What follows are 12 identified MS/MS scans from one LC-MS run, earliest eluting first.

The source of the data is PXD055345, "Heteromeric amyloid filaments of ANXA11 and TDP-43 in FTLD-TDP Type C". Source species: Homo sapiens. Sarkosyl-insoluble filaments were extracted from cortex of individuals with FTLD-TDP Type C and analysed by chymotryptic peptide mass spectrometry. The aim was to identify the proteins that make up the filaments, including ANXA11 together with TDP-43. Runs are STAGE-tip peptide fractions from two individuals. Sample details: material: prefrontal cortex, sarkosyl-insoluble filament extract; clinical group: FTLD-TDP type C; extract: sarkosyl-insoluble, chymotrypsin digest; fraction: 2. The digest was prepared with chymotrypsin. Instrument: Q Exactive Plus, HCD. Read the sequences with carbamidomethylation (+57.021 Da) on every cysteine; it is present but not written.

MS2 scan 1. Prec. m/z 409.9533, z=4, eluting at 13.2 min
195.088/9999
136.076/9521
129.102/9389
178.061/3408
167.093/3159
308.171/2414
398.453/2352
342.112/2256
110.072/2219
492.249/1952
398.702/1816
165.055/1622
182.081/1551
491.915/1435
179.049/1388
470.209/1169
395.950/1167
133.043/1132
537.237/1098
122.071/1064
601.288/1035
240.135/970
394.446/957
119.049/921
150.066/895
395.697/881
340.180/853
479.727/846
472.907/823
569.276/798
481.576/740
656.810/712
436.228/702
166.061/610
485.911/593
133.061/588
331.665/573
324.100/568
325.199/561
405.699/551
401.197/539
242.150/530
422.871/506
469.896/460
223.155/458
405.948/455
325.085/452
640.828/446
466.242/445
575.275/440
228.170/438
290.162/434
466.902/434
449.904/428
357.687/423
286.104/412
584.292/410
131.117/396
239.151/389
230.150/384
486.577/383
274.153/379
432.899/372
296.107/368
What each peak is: {"y1 +Y": 182.081, "y2 +C": 342.112, "y3 +K": 470.209, "y4 +V": 569.276, "y7^2 +CTK": 479.727, "y8^2 +D": 537.237, "y9^2 +K": 601.288, "y9^3": 401.197, "y11^3 +IQ": 481.576, "y12^4 +H": 395.697, "b2 +GH": 195.088, "b3 +I": 308.171, "b4 +Q": 436.228, "b6^2 +KD": 340.180, "b12^3": 485.911, "y2-H2O": 324.100, "y10-NH3^2": 656.810, "b3-H2O": 290.162, "b5-NH3^2": 274.153, "b6-NH3^2": 331.665, "a2": 167.093, "p-NH3^4": 405.699, "int KV": 228.170, "int TK": 230.150, "int IQ": 242.150, "H immonium": 110.072, "C(cam) immonium": 133.043, "Y immonium": 136.076, "y12^4 iso1": 395.950, "p-NH3^4 iso1": 405.948}
Peptide call: GHIQKDCTKVKCY
How sure: confident
PTMs: only the fixed ones
Calculated mass: 1635.7861 Da
Source protein: CCHC-type zinc finger nucleic acid binding protein (CNBP, P62633)
Location: 126-138
Protein's organism: Homo sapiens
Residues the ladder does not order: C7-K9

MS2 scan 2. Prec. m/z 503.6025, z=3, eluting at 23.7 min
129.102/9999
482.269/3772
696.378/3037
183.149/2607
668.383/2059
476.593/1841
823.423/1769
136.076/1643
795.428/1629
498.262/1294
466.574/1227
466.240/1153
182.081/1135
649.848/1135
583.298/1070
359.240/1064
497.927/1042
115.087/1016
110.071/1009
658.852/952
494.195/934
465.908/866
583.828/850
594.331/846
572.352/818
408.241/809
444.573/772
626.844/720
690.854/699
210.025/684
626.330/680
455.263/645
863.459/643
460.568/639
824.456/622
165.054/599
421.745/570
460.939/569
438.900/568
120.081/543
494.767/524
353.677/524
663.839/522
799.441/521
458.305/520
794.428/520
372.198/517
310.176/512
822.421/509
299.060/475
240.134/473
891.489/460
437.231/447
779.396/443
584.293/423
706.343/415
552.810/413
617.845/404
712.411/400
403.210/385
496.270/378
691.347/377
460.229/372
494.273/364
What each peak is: {"y3 +ARL": 359.240, "y4 +V": 458.305, "y5 +N": 572.352, "y9^2": 496.270, "y10^2 +I": 552.810, "y11^2 +M[Oxidation]": 626.330, "y12^2 +E": 690.854, "y7-CH4SO": 712.411, "y8-CH4SO": 799.441, "y11-CH4SO^2": 594.331, "y12-CH4SO^2": 658.852, "b2-H2O": 240.134, "b8-H2O^2": 460.229, "p-CH4SO^3": 482.269, "p-NH3^3": 497.927, "p-NH3^3 iso1": 498.262}
Peptide call: KEM[Oxidation]IKSGM[Oxidation]NVARL
How sure: probable
PTMs: oxidation on M3 and oxidation on M8
Calculated mass: 1507.7851 Da
Source protein: Pyruvate kinase PKM (PKM, P14618)
Location: 62-74
Protein's organism: Homo sapiens
Residues the ladder does not order: K5-M8, A11-L13

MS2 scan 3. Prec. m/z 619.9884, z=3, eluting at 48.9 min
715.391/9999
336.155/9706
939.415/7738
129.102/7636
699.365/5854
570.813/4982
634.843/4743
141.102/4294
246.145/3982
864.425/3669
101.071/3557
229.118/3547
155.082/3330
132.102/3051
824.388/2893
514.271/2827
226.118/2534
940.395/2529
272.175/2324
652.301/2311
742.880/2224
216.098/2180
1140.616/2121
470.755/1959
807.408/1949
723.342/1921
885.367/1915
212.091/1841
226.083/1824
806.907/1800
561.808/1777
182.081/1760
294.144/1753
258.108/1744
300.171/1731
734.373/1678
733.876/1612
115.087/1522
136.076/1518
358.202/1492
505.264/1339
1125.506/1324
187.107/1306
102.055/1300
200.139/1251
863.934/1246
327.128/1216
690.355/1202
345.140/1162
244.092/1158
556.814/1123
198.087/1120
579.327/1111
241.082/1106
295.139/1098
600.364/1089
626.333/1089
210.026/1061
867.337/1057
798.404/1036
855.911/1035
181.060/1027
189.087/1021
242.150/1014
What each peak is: {"y1 +L": 132.102, "y2 +N": 246.145, "b5": 600.364, "b6 +D": 715.391, "b6^2": 358.202, "b8^2 +PQ": 470.755, "b9^2 +S": 514.271, "b10 +I": 1140.616, "b10^2": 570.813, "b11^2 +Q": 634.843, "b12^2 +E": 699.365, "b13^2 +S": 742.880, "b14^2 +Q": 806.907, "b15^2 +N": 863.934, "y2-NH3": 229.118, "y15-NH3^2": 864.425, "b9-H2O^2": 505.264, "b10-H2O^2": 561.808, "b11-NH3^2": 626.333, "b12-H2O^2": 690.355, "b13-H2O^2": 733.876, "b13-NH3^2": 734.373, "int QS-H2O": 198.087, "int QS": 216.098, "int PQ": 226.118, "int IQ": 242.150, "int QE": 258.108, "int QES-H2O": 327.128, "int QES": 345.140, "Q immonium": 101.071, "E immonium": 102.055, "b14^2 iso1": 807.408}
Peptide call: LRKMADPQSIQESQNL
How sure: confident
PTMs: none
Calculated mass: 1856.9414 Da
Residues the ladder does not order: L1-A5, P7-Q8

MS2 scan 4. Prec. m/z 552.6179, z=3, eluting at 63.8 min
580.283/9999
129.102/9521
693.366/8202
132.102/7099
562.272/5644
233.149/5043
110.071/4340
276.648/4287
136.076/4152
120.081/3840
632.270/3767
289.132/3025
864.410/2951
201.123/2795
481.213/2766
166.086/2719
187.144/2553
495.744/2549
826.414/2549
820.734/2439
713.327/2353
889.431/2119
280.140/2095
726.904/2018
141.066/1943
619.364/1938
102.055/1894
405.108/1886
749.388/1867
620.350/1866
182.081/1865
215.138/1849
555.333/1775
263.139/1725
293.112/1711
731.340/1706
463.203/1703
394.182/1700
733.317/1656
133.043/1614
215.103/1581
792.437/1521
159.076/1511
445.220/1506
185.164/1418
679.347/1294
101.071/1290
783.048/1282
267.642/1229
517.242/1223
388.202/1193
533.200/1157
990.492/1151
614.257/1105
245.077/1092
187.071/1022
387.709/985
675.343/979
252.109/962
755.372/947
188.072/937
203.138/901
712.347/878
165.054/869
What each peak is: {"y1 +L": 132.102, "y2 +T": 233.149, "y5 +CKV": 620.350, "y6 +E": 749.388, "y7 +D": 864.410, "b3 +AAH": 280.140, "b4 +N": 394.182, "b5 +S": 481.213, "b6 +V": 580.283, "b7 +I": 693.366, "b8 +V": 792.437, "b13^2": 712.347, "y2-H2O": 215.138, "b5-H2O": 463.203, "b6-H2O": 562.272, "b8-NH3^2": 388.202, "int DEC": 405.108, "int ECKV": 517.242, "int DECK": 533.200, "E immonium": 102.055, "H immonium": 110.071, "C(cam) immonium": 133.043}
Peptide call: AAHNSVIVDECKVTL
How sure: confident
PTMs: only the fixed ones
Calculated mass: 1654.8349 Da
Source protein: Excitatory amino acid transporter 2 (SLC1A2, P43004)
Location: 540-554
Protein's organism: Homo sapiens
Residues the ladder does not order: A1-H3, C11-V13

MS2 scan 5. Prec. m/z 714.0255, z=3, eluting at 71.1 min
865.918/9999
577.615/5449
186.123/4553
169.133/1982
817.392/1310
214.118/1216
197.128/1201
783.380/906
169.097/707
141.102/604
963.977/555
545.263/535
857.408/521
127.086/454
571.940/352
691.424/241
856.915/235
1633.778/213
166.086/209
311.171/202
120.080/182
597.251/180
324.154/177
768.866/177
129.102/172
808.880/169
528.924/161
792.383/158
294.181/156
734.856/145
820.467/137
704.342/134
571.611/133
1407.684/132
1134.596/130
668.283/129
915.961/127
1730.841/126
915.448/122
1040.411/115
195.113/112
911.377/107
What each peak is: {"y1 +F": 166.086, "y2 +K": 294.181, "y5 +LRQ": 691.424, "y6 +E": 820.467, "y9 +ANE": 1134.596, "y12 +GSE": 1407.684, "y12^2": 704.342, "y13^2 +E": 768.866, "y14 +P": 1633.778, "y14^2": 817.392, "y15 +P": 1730.841, "y15^2": 865.918, "y16^2 +V": 915.448, "y17^2 +P": 963.977, "b2 +NV": 214.118, "b3 +P": 311.171, "y14-NH3^2": 808.880, "y15-H2O^2": 856.915, "y15-NH3^2": 857.408, "a2": 186.123, "int VP-CO": 169.133, "int PP": 195.113, "int VP": 197.128, "int PPE": 324.154, "int PPEGSE": 597.251, "F immonium": 120.080}
Peptide call: NVPVPPEGSEANEELRQKF
How sure: confident
PTMs: none
Calculated mass: 2139.0596 Da
Source protein: Protein kinase C beta type (PRKCB, P05771)
Location: 287-305
Protein's organism: Homo sapiens
Residues the ladder does not order: N1-V2, G8-E10, A11-E13, L15-Q17

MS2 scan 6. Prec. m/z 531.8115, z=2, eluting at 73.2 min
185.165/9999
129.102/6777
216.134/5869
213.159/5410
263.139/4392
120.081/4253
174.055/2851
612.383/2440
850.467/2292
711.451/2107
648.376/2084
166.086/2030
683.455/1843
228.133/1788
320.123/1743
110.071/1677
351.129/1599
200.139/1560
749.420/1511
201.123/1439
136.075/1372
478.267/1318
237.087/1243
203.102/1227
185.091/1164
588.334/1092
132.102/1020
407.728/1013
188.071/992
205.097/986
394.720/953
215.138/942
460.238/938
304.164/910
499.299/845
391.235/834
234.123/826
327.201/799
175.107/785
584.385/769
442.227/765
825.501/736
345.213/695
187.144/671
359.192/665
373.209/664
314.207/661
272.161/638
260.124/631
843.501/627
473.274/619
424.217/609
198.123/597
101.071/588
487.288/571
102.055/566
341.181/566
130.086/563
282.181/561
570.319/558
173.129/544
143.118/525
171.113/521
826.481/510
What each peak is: {"y1 +F": 166.086, "y2 +P": 263.139, "y3 +K": 391.235, "y4 +S": 478.267, "y6 +GL": 648.376, "y7 +T": 749.420, "y8 +T": 850.467, "b2 +VL": 213.159, "b3 +T": 314.207, "y9-H2O^2": 473.274, "a2": 185.165, "int TTG": 260.124, "int TGL": 272.161, "int TGLS": 359.192, "int LTTG": 373.209, "F immonium": 120.081}
Peptide call: VLTTGLSKPF
How sure: confident
PTMs: none
Calculated mass: 1061.6121 Da
Source protein: Rho guanine nucleotide exchange factor 7 (ARHGEF7, Q14155)
Location: 398-407
Protein's organism: Homo sapiens
Residues the ladder does not order: V1-L2, G5-L6

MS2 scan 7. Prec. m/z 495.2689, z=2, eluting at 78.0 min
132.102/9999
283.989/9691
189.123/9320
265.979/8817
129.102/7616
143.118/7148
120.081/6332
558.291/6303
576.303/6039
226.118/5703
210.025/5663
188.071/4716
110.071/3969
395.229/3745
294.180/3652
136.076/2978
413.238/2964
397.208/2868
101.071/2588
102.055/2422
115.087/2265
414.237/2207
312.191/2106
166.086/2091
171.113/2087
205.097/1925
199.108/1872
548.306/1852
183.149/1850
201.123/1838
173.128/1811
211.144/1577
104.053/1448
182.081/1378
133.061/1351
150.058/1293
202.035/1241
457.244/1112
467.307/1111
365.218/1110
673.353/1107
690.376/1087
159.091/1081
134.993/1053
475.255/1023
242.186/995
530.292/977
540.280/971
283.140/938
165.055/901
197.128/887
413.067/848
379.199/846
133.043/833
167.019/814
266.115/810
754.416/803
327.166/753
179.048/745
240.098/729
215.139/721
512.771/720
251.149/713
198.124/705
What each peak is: {"y1 +L": 132.102, "y2 +G": 189.123, "y4 +PQ": 414.237, "b2 +TP": 199.108, "b3 +I": 312.191, "b4 +T": 413.238, "b5 +Y": 576.303, "b6 +P": 673.353, "y4-NH3": 397.208, "b3-H2O": 294.180, "b4-H2O": 395.229, "b5-H2O": 558.291, "a2": 171.113, "a5": 548.306, "int PQG": 283.140, "int PITY": 475.255, "Q immonium": 101.071, "Y immonium": 136.076}
Peptide call: TPITYPQGL
How sure: confident
PTMs: none
Calculated mass: 988.5229 Da
Source protein: Ras-related C3 botulinum toxin substrate 1 (RAC1, P63000)
Location: 135-143
Protein's organism: Homo sapiens
Residues the ladder does not order: T1-P2

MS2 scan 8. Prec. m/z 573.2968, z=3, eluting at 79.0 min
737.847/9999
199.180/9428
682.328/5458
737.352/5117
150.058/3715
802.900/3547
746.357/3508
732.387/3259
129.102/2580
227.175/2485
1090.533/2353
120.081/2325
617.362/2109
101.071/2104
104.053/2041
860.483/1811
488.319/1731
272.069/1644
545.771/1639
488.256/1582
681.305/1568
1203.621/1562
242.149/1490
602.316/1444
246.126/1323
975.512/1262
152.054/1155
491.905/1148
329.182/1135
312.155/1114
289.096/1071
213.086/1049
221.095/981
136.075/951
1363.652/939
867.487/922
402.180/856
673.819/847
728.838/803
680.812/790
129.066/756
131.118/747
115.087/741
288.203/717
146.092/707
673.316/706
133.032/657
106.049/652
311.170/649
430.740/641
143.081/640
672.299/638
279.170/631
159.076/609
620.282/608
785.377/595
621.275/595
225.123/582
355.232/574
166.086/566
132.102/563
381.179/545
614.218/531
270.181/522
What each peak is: {"y1 +L": 132.102, "y2 +R": 288.203, "y4 +SI": 488.319, "y5 +E": 617.362, "y6 +D": 732.387, "y7 +K": 860.483, "y7^2": 430.740, "y8 +D": 975.512, "y8^2": 488.256, "y9 +D": 1090.533, "y9^2": 545.771, "y10 +L": 1203.621, "y10^2": 602.316, "y11 +C": 1363.652, "y11^2": 682.328, "y12^2 +Q": 746.357, "y13^2 +L": 802.900, "b2 +IL": 227.175, "b3 +Q": 355.232, "y11-NH3^2": 673.819, "y12-H2O^2": 737.352, "y12-NH3^2": 737.847, "b13-NH3^2": 785.377, "a2": 199.180, "int LQ": 242.149, "int QC": 289.096, "int LQC": 402.180, "Q immonium": 101.071}
Peptide call: ILQCLDDKDESIRL
How sure: confident
PTMs: only the fixed ones
Calculated mass: 1716.8716 Da
Source protein: AP-3 complex subunit delta-1 (AP3D1, O14617)
Location: 345-358
Protein's organism: Homo sapiens
Residues the ladder does not order: S11-I12

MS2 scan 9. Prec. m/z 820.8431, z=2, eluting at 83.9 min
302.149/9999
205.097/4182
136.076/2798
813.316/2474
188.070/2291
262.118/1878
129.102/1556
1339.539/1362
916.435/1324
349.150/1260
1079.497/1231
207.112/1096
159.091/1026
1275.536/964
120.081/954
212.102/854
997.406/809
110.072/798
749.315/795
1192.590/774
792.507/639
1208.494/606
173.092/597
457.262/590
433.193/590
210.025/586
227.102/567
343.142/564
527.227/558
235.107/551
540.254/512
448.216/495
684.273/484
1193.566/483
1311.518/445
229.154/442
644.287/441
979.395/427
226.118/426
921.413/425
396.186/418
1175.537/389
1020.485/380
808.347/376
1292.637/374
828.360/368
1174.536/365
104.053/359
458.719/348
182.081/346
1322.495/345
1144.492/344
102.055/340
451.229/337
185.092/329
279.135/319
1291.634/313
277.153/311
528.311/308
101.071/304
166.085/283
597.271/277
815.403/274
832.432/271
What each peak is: {"y1 +W": 205.097, "y2 +P": 302.149, "y3 +M": 433.193, "y5 +PN": 644.287, "y7 +PS": 828.360, "b6": 684.273, "b7 +E": 813.316, "b9 +PS": 997.406, "b11 +PN": 1208.494, "b12 +M": 1339.539, "b7-CH4SO": 749.315, "b9-H2O": 979.395, "b11-CH4SO": 1144.492, "b12-CH4SO": 1275.536, "b12-NH3": 1322.495, "int PS": 185.092, "int PN": 212.102, "int EP": 227.102, "int PNM": 343.142, "int PSPN": 396.186, "int PSPNM": 527.227, "E immonium": 102.055, "M immonium": 104.053, "H immonium": 110.072, "W immonium": 159.091}
Peptide call: HGDNM[Oxidation]LEPSPNMPW
How sure: probable
PTMs: oxidation on M5
Calculated mass: 1639.6759 Da
Source protein: Elongation factor 1-alpha 2 (EEF1A2, Q05639)
Location: 197-210
Protein's organism: Homo sapiens
Residues the ladder does not order: H1-L6, P8-S9, P10-N11

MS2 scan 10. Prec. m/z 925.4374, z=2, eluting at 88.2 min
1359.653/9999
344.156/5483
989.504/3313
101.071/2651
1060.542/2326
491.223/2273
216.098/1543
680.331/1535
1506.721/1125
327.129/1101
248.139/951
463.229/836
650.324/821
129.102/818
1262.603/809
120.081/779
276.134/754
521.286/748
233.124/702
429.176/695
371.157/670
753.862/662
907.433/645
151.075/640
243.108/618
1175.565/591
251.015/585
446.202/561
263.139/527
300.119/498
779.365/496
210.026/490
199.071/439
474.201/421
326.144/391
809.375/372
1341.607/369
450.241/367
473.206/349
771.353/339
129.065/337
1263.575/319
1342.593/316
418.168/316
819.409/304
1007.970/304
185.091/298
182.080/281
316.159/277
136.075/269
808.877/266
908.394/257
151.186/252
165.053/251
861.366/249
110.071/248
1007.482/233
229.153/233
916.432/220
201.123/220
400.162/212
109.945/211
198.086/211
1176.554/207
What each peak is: {"y3 +RQF": 450.241, "y4 +A": 521.286, "y5 +E": 650.324, "y6 +E": 779.365, "y8 +PL": 989.504, "y9 +A": 1060.542, "y10 +D": 1175.565, "y11 +S": 1262.603, "y12 +P": 1359.653, "y12^2": 680.331, "y13 +F": 1506.721, "y13^2": 753.862, "b2 +TN": 216.098, "b3 +Q": 344.156, "b4 +F": 491.223, "b8": 861.366, "y2-H2O": 276.134, "y14-NH3^2": 809.375, "b2-H2O": 198.086, "b2-NH3": 199.071, "b3-H2O": 326.144, "b3-NH3": 327.129, "b4-NH3": 474.201, "a3": 316.159, "a4": 463.229, "p-H2O^2": 916.432, "int PS": 185.091, "int NQ": 243.108, "int PSD": 300.119, "int PSDA": 371.157, "Q immonium": 101.071, "F immonium": 120.081}
Peptide call: TNQFPSDAPLEEARQF
How sure: confident
PTMs: none
Calculated mass: 1848.8642 Da
Source protein: UBX domain-containing protein 4 (UBXN4, Q92575)
Location: 333-348
Protein's organism: Homo sapiens
Residues the ladder does not order: T1-N2, P9-L10, R14-F16

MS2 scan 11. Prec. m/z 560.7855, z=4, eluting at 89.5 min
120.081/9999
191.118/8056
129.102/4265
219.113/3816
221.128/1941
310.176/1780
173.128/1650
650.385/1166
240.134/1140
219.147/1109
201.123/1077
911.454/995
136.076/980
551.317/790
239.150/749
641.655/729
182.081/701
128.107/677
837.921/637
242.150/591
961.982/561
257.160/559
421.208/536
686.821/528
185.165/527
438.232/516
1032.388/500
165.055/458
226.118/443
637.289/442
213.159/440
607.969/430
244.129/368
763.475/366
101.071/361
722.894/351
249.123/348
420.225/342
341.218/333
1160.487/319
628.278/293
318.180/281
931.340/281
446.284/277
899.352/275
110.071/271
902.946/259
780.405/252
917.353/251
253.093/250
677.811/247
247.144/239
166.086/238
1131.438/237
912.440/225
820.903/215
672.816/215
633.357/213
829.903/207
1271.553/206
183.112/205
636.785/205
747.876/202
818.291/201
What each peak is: {"y1 +Y": 182.081, "y2 +K": 310.176, "y3 +Q": 438.232, "y4 +I": 551.317, "y5 +V": 650.385, "y6 +I": 763.475, "y7^2 +K": 446.284, "y12^2": 722.894, "y13^2 +D": 780.405, "y14^2 +D": 837.921, "y15^2 +F": 911.454, "y15^3": 607.969, "y16^2 +T": 961.982, "y16^3": 641.655, "b2 +AF": 219.113, "b3 +V": 318.180, "y3-H2O": 420.225, "y3-NH3": 421.208, "y5-NH3": 633.357, "y15-NH3^2": 902.946, "a2": 191.118, "int VT-CO": 173.128, "int VT-H2O": 183.112, "int IV-CO": 185.165, "int VT": 201.123, "int IV": 213.159, "int FV-CO": 219.147, "int TF-CO": 221.128, "int IQ": 242.150, "int DK": 244.129, "int FV": 247.144, "int TF": 249.123, "int DH": 253.093, "int QK": 257.160, "int VIQ": 341.218, "Q immonium": 101.071, "H immonium": 110.071, "F immonium": 120.081, "Y immonium": 136.076}
Peptide call: AFVTFDDHDSVDKIVIQKY
How sure: confident
PTMs: none
Calculated mass: 2239.1161 Da
Residues the ladder does not order: A1-F2, H8-D12

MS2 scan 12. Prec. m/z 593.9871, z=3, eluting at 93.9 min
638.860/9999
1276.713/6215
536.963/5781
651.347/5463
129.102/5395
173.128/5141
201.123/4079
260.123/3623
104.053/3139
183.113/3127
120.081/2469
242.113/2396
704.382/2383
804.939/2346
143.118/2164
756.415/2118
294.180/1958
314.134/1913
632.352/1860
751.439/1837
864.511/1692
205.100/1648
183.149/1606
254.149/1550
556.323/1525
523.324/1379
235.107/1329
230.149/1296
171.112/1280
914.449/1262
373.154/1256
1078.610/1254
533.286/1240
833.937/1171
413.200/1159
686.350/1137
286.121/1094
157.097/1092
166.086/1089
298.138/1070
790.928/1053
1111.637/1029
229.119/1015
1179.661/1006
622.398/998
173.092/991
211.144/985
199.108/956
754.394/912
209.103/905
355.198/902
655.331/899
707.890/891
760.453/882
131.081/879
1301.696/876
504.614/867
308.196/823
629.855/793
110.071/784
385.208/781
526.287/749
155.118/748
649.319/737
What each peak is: {"y1 +F": 166.086, "y2 +K": 294.180, "y4 +TK": 523.324, "y5 +V": 622.398, "y6 +E": 751.439, "y7 +L": 864.511, "y9 +DV": 1078.610, "y10 +T": 1179.661, "y11 +P": 1276.713, "y11^2": 638.860, "y12^2 +M": 704.382, "y15^2 +SAT": 833.937, "b2 +LS": 201.123, "y11-H2O^2": 629.855, "b2-H2O": 183.113, "b3-H2O": 254.149, "b4-H2O": 355.198, "a2": 173.128, "int PT-CO": 171.112, "int AT": 173.092, "int PT": 199.108, "int EV": 229.119, "int TK": 230.149, "int SAT-H2O": 242.113, "int SAT": 260.123, "int PTD": 314.134, "int PTDV": 413.200, "int PTDVL": 526.287, "int PTDVLE": 655.331, "M immonium": 104.053, "F immonium": 120.081}
Peptide call: LSATMPTDVLEVTKKF
How sure: confident
PTMs: none
Calculated mass: 1778.9488 Da
Source protein: Eukaryotic initiation factor 4A-II (EIF4A2, Q14240)
Location: 213-228
Protein's organism: Homo sapiens
Residues the ladder does not order: A3-T4, D8-V9, T13-K14